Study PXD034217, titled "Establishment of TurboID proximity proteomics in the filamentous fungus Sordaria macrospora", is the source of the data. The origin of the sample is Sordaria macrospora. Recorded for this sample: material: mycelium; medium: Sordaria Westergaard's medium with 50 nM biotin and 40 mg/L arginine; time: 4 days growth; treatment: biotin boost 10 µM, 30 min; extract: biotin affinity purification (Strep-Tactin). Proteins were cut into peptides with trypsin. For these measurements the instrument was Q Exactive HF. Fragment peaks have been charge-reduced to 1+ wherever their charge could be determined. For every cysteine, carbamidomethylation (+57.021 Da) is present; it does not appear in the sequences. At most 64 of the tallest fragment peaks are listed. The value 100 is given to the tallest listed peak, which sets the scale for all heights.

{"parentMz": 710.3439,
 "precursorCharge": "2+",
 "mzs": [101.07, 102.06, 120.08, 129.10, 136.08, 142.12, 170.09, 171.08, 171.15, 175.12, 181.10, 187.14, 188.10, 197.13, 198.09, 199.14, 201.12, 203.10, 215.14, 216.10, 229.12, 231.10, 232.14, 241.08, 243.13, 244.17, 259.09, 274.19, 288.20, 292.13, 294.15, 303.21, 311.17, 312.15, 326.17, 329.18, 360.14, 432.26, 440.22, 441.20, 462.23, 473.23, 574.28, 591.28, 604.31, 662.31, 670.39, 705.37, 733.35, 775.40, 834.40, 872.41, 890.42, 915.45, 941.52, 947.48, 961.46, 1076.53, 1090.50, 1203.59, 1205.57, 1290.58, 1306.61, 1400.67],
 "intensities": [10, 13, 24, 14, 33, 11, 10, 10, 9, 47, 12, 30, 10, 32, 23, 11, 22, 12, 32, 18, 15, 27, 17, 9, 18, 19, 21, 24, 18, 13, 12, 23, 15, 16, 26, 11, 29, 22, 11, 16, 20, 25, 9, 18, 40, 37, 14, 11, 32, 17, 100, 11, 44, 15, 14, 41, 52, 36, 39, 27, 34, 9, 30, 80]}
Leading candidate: ITEEITEGDEKR (0.99)
Modifications: none | Chemical formula: C58H98N16O25 | Calculated monoisotopic mass: 1418.6889 Da | Matched intensity: 39% | Bond coverage: 10 of 11 | Taxon: Sordaria macrospora | Stretches of unproven order: G8-D9
Explained peaks: 175.12 (y1) | 303.21 (y2) | 432.26 (y3) | 604.31 (y5) | 733.35 (y6) | 834.40 (y7) | 947.48 (y8) | 1076.53 (y9) | 1205.57 (y10) | 1306.61 (y11) | 215.14 (b2) | 473.23 (b4) | 197.13 (b2-18) | 326.17 (b3-18) | 187.14 (a2) | 360.14 (int. TEE) | 102.06 (immonium E)